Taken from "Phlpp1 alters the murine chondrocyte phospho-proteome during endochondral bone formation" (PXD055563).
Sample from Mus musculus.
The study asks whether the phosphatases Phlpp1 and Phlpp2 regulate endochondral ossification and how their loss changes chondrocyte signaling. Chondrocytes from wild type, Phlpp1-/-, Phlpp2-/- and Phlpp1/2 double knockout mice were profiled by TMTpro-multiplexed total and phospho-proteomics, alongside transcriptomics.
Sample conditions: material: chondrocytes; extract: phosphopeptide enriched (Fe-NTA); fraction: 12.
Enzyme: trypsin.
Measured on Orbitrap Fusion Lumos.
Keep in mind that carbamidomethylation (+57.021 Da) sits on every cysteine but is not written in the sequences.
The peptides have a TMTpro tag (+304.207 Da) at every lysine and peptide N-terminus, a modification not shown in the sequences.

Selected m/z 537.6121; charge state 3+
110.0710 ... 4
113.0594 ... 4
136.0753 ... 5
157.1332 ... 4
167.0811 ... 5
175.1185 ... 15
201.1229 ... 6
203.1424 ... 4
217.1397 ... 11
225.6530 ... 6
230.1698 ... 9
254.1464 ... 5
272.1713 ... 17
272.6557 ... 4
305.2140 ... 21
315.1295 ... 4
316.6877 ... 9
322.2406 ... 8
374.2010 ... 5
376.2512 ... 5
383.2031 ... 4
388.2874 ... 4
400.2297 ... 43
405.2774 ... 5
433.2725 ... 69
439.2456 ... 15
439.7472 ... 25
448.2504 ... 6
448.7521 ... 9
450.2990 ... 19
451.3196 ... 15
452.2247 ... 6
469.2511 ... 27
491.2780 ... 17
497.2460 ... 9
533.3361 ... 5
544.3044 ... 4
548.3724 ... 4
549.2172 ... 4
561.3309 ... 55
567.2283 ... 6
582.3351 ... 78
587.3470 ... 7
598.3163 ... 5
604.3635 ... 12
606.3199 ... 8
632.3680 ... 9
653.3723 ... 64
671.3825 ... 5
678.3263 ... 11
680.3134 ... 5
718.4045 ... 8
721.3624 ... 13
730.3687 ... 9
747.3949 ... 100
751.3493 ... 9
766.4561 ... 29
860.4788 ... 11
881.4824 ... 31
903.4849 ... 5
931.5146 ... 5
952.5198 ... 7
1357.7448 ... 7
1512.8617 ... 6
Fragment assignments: 175.12 y1 +R, 400.23 y3 +PQ, 567.23 y4 +S[+79.9663], 680.31 y5 +L, 751.35 y6 +A, 433.27 b1 +Q, 561.33 b2 +Q, 632.37 b3 +A, 747.39 b4 +D, 860.48 b5 +L, 931.51 b6 +A, 383.20 y3-NH3, 469.25 y4-H3PO4, 549.22 y4-H2O, 582.34 y5-H3PO4, 653.37 y6-H3PO4, 766.46 y7-H3PO4, 881.48 y8-H3PO4, 952.52 y9-H3PO4, 544.30 b2-NH3, 730.37 b4-NH3, 405.28 a1, 533.34 a2, 315.13 internal QAD, 305.21 whole tag
Shortlist: {"QQADLALS[+79.9663]PQR": "99%"}
Molecular formula: C59[13C]7H113N18[15N]2O24P
Calculated monoisotopic mass: 1609.8150 Da
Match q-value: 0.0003
From protein: Neuron navigator 1 (Nav1, A0A589P973)
Taxon: Mus musculus
Order not shown by the fragments: P9-Q10